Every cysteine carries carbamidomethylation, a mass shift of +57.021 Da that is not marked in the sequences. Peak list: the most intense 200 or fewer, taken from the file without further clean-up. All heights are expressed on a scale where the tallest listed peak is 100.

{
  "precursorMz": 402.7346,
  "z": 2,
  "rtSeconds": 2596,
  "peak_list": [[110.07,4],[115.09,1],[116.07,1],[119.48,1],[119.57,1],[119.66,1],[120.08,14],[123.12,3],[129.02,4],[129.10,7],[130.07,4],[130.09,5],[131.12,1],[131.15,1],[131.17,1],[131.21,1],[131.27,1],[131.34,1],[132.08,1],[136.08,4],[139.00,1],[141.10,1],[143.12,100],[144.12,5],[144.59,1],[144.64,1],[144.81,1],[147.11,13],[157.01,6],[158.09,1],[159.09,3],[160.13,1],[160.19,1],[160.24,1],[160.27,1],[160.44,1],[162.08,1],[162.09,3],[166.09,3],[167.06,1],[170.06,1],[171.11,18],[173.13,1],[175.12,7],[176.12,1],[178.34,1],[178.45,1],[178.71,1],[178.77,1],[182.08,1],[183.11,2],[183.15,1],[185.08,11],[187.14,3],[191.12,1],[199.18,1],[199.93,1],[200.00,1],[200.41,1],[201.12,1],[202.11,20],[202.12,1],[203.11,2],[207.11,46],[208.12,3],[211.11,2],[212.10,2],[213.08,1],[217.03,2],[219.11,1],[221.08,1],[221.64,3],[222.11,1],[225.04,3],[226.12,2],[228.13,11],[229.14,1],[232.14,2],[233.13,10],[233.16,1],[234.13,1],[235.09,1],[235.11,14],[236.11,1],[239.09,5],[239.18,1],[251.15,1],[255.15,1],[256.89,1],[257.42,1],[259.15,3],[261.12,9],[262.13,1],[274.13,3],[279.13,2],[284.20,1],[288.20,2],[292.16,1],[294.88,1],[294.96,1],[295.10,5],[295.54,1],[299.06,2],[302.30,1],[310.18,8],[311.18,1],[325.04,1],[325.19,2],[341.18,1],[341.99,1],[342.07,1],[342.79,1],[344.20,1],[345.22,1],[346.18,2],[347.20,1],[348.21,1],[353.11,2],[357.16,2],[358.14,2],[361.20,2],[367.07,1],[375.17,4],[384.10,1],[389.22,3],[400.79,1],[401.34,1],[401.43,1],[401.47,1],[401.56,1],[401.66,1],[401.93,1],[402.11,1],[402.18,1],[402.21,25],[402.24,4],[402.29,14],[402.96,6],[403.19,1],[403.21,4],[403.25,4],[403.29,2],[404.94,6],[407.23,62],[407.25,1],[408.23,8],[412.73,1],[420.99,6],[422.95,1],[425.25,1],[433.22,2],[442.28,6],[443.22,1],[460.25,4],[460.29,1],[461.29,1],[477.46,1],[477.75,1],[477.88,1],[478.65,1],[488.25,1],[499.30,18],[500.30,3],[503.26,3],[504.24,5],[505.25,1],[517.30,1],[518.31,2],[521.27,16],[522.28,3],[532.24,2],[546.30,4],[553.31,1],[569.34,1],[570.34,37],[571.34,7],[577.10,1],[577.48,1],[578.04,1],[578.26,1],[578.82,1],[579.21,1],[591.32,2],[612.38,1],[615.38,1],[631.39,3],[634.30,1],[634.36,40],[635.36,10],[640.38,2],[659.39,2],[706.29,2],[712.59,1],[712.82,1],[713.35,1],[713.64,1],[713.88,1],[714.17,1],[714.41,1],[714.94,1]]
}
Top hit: GILNPYK [highly likely]
Modifications: none
Chemical formula: C38H61N9O10
Precursor mass error: +0.6 ppm
Protein: D-lactate dehydrogenase (A0A0F7STB0)
Species: Phaffia rhodozyma
Precursor neutral mass: 803.455 Da
Residues whose order the peaks leave open: G1-I2
Peak identities: y1 +K = 147.11, y2 +Y = 310.18, y3 +P = 407.23, y4 +N = 521.27, y5 +L = 634.36, b2 +GI = 171.11, b3 +L = 284.20, y1-H2O = 129.10, y1-NH3 = 130.09, y2-H2O = 292.16, y3-H2O = 389.22, y4-H2O = 503.26, y4-NH3 = 504.24, a2 = 143.12, internal NP = 212.10, internal LN = 228.13, internal PY-CO = 233.13, internal PY = 261.12, internal LNP = 325.19, internal NPY = 375.17, internal LNPY = 488.25, imm Y = 136.08, a2 iso1 = 144.12, internal LN iso1 = 229.14, internal PY-CO iso1 = 234.13, internal PY iso1 = 262.13, y2 iso1 = 311.18, y3 iso1 = 408.23, y4-NH3 iso1 = 505.25, y4 iso1 = 522.28, y5 iso1 = 635.36

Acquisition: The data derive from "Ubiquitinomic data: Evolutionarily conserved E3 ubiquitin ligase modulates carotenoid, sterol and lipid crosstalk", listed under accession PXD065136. The biological source of the sample is Phaffia rhodozyma. The sample: strain: CBS 6938; genotype: wild type; material: cells; time: 12 h culture; extract: K-ε-GG ubiquitin remnant peptide enrichment. The proteins underwent trypsin digestion. Measured on Q Exactive HF-X (HCD).